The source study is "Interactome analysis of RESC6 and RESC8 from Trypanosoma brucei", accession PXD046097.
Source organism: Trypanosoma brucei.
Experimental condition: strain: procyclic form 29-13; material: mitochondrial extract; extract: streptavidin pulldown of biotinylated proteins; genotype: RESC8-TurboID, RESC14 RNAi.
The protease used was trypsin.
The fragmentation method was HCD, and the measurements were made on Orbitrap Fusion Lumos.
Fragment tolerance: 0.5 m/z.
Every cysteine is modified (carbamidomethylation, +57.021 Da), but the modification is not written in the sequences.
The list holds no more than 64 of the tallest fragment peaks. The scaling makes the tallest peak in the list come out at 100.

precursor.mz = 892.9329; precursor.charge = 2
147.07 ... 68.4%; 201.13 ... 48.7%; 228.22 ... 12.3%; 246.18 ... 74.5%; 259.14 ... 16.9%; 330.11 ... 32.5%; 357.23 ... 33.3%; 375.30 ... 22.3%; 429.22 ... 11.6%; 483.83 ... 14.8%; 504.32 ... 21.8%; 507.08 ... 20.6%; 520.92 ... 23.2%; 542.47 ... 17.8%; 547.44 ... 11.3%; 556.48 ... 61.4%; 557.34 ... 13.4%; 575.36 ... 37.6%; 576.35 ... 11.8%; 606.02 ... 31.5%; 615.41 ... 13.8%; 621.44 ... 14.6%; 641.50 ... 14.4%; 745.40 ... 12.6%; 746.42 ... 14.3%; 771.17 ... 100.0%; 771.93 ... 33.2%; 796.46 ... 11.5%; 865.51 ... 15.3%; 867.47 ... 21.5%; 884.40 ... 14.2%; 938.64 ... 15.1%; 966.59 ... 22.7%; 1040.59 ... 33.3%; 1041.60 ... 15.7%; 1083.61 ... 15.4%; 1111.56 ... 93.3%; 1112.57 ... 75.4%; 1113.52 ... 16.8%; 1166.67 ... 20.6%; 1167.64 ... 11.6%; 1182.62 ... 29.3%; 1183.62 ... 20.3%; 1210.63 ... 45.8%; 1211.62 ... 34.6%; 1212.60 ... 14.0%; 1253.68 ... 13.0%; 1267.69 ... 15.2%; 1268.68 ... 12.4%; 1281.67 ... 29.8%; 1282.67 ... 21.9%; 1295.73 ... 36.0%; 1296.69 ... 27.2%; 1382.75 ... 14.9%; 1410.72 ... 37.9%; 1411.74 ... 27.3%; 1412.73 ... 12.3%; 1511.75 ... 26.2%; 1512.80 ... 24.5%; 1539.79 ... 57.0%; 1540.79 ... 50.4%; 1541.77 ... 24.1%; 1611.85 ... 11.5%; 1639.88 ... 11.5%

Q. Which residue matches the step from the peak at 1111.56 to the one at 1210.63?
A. Spacing 99.07 -> valine (V), residue mass 99.07.

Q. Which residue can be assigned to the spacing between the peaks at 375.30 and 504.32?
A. That is a gap of 129.02, so it matches glutamate (E) (residue mass 129.04).

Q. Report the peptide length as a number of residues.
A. Number of residues: 15.

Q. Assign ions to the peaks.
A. y1 at 147.07, y2-H2O at 228.22, y2 at 246.18, y3-H2O at 357.23, y3 at 375.30, y4 at 504.32, b9^2 at 556.48, y5 at 575.36, y5 13C at 576.35, b10^2 at 606.02, b5 at 615.41, b11^2 at 641.50, y7 at 745.40, b6 at 746.42, y13^2 at 771.17, b8 at 1040.59, b8 13C at 1041.60, b9 at 1111.56, b9 13C at 1112.57, a10 at 1182.62, b10 at 1210.63, b10 13C at 1211.62, a11 at 1253.68, y11-H2O at 1267.69, b11 at 1281.67, b11 13C at 1282.67, a12 at 1382.75, b12 at 1410.72, b12 13C at 1411.74, a13 at 1511.75, b13 at 1539.79

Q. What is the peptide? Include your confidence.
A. EDVRDMFFAVAEEVK
Assignment confidence: 99%
Alternatives: none in contention